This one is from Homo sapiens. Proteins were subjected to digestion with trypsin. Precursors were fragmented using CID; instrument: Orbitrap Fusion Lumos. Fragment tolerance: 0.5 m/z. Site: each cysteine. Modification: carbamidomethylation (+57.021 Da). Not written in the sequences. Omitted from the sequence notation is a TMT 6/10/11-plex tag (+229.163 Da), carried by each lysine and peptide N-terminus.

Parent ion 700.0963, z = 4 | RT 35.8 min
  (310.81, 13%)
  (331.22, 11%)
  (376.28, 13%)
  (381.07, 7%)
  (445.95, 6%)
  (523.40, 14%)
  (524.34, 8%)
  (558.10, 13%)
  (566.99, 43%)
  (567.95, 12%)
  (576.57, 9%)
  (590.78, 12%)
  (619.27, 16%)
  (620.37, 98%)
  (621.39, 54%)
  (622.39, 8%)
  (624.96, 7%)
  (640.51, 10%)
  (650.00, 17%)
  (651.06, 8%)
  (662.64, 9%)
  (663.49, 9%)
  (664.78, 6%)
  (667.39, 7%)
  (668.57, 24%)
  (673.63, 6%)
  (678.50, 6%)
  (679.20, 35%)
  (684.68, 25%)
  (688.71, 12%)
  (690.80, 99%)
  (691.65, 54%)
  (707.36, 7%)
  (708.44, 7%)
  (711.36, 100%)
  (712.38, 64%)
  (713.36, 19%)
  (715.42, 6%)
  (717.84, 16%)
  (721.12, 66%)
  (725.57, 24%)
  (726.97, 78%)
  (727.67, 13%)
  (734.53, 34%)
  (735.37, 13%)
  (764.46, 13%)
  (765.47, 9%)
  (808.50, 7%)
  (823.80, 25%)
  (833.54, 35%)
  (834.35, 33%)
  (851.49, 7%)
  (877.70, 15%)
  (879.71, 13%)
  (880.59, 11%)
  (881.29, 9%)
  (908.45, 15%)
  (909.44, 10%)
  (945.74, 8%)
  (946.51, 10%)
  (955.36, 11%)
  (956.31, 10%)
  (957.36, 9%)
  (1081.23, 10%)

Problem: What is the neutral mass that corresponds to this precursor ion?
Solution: 2796.356 Da, which is the difference m/z − 1.00728 multiplied by 4.

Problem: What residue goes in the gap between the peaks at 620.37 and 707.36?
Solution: For a gap of 86.99, the match is serine (S), with residue mass 87.03.

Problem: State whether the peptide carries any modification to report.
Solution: No.

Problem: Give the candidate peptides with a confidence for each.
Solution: TPPADPACPEREDSHGSGSPFK
How sure: 99%

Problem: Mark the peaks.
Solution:
| m/z | ion |
|---|---|
| 310.81 | y3^2 |
| 331.22 | b1 |
| 376.28 | y1 |
| 523.40 | y2 or y8^2 |
| 566.99 | y9^2 |
| 620.37 | y3 |
| 640.51 | y15^3 |
| 688.71 | y11^2 |
| 707.36 | y4 |
| 711.36 | b5 or b11^2 |
| 726.97 | b19^3 |
| 764.46 | y5 |
| 808.50 | b6 |
| 833.54 | b13^2 |
| 851.49 | y6 |
| 908.45 | y7 |
| 909.44 | y7 13C |
| 945.74 | b15^2 |

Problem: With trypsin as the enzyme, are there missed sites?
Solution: 1 in total, after R11.